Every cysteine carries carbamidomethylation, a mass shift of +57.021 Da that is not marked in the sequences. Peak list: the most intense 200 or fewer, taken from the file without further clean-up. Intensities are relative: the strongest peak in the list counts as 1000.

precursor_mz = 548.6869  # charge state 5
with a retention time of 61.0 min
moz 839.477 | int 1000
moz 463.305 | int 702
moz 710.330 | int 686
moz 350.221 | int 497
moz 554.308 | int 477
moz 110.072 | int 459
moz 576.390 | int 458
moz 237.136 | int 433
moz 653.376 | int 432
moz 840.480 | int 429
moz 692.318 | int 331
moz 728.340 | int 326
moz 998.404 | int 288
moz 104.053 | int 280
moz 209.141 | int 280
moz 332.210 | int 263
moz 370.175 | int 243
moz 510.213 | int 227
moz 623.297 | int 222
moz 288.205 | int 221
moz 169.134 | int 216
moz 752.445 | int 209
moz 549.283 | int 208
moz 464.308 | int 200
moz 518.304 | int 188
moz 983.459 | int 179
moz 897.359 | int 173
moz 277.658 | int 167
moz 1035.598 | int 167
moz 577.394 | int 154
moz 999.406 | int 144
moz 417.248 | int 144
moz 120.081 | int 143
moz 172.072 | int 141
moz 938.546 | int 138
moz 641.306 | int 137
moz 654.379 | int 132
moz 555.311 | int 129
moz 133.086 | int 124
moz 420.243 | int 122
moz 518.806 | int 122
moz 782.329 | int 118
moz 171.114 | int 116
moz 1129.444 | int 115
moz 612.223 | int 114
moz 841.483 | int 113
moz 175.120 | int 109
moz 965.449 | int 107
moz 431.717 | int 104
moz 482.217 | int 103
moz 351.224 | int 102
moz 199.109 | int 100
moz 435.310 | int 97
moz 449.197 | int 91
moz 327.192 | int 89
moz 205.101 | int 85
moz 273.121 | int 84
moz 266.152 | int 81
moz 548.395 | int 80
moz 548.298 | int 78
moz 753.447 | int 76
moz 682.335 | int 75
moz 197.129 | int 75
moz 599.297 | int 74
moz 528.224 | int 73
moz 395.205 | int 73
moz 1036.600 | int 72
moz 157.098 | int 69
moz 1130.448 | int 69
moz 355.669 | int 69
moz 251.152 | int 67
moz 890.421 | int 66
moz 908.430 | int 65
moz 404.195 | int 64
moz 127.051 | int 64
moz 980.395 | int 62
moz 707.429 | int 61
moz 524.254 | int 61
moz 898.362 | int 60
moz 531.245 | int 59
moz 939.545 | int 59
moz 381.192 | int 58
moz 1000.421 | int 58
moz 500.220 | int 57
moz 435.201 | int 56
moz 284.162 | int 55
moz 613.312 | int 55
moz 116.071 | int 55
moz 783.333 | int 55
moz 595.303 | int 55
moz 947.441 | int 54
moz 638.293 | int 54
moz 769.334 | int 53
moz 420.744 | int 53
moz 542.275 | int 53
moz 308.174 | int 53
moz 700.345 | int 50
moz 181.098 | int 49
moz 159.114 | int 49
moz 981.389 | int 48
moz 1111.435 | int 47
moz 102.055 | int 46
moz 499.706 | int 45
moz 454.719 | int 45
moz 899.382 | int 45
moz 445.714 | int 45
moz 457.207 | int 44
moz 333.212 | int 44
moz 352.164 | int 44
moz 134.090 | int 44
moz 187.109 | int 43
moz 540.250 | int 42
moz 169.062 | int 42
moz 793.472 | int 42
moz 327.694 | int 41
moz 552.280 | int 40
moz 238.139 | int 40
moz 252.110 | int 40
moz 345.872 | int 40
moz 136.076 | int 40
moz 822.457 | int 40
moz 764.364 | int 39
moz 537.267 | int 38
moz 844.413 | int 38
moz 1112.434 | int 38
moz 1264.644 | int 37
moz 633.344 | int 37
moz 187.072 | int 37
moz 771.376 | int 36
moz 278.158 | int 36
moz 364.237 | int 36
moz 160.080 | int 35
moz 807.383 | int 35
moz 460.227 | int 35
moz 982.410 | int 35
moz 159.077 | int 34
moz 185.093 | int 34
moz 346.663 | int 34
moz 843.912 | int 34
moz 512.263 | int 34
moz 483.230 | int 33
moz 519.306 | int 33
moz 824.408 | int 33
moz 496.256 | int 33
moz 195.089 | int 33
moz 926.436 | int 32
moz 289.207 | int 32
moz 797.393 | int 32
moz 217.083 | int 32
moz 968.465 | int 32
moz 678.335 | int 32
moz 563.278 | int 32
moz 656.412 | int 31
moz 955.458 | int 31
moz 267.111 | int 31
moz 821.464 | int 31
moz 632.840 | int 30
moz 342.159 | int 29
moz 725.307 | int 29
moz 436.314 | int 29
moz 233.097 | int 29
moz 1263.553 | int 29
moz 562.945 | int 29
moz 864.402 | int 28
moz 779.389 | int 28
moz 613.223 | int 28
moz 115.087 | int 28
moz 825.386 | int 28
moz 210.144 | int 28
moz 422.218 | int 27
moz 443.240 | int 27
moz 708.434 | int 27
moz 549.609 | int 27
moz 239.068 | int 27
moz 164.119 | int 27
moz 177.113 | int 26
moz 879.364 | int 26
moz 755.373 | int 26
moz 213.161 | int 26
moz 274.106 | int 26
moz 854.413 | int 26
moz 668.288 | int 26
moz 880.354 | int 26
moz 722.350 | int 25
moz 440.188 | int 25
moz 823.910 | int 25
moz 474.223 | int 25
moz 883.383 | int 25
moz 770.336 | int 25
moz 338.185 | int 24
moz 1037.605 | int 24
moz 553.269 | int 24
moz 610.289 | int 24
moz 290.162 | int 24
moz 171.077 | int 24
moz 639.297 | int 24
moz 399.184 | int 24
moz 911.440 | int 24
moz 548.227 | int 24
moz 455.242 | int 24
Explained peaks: 102.06: immonium E | 104.05: immonium M | 110.07: immonium H | 159.11: int. VS-CO | 169.13: int. PV-CO | 171.11: int. GL | 175.12: y1+ | 187.11: int. VS | 197.13: int. PV | 205.10: int. MT-CO | 209.14: a2+ | 210.14: a2+ M+1 | 213.16: int. VI | 217.08: int. TD | 233.10: int. MT | 237.14: b2+ | 238.14: b2+ M+1 | 251.15: int. LH | 252.11: int. HN | 266.15: int. PVS-H2O | 267.11: int. HE | 274.11: int. TDG | 277.66: y4++ | 278.16: y4++ M+1 | 284.16: int. PVS | 288.21: y2+ | 289.21: y2+ M+1 | 308.17: int. GLH | 327.19: y5++ | 327.69: y5++ M+1 | 332.21: b3-H2O+ | 333.21: b3-H2O+ M+1 | 345.87: y9+++ | 350.22: b3+ | 351.22: b3+ M+1 | 417.25: y3+ | 420.24: y7++ | 420.74: y7++ M+1 | 422.22: int. GLHN | 435.31: a4+ | 436.31: a4+ M+1 | 463.31: b4+ | 464.31: b4+ M+1 | 518.30: y9++ | 518.81: y9++ M+1 | 519.31: y9++ M+2 | 548.40: a5+ | 554.31: y4+ | 555.31: y4+ M+1 | 576.39: b5+ | 577.39: b5+ M+1 | 632.84: y12++ | 633.34: y12++ M+1 | 653.38: y5+ | 654.38: y5+ M+1 | 678.34: y19+++ | 707.43: b6+ | 708.43: b6+ M+1 | 752.45: y6+ | 753.45: y6+ M+1 | 821.46: y7-H2O+ | 822.46: y7-NH3+ | 823.91: y15++ | 824.41: y15++ M+1 | 839.48: y7+ | 840.48: y7+ M+1 | 841.48: y7+ M+2 | 843.91: b16-H2O++ | 844.41: b16-H2O++ M+1 | 938.55: y8+ | 939.55: y8+ M+1 | 1035.60: y9+ | 1036.60: y9+ M+1 | 1037.61: y9+ M+2
Suggested sequence: HVIILMTDGLHNMGGDPVSVVHEIR
Confidence: near certain, 99%
Formula: C119H195N35O35S2
Calculated mass: 2738.3996 Da
Intensity explained: 55%
Source protein: Complement factor B (CFB, A0A6J2DV32)
Protein positions: 382-406
Order not shown by the fragments: H1-V2, T7-L10, H11-M13, G14-D16

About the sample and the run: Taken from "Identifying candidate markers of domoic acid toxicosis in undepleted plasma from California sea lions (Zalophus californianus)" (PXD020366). The sample analysed here came from Zalophus californianus. Re-analysis of undepleted plasma from California sea lions with or without chronic domoic acid toxicosis, to find candidate protein markers of the disease. 31 plasma samples (14 with toxicosis, 17 without) were analysed in randomized order by label-free shotgun proteomics, with a pooled sample as technical replicate. Plasma diluted, reduced (DTT), alkylated (chloroacetamide), LysC/trypsin digested, C18 spin-column cleanup; nanoLC C18 65 min gradient on Orbitrap Fusion Lumos, positive mode, data-dependent HCD, high-resolution MS1 and MS2, label-free MS1 quantification. Sample details: material: plasma, undepleted. enzyme=trypsin. Acquisition was done on Orbitrap Fusion Lumos.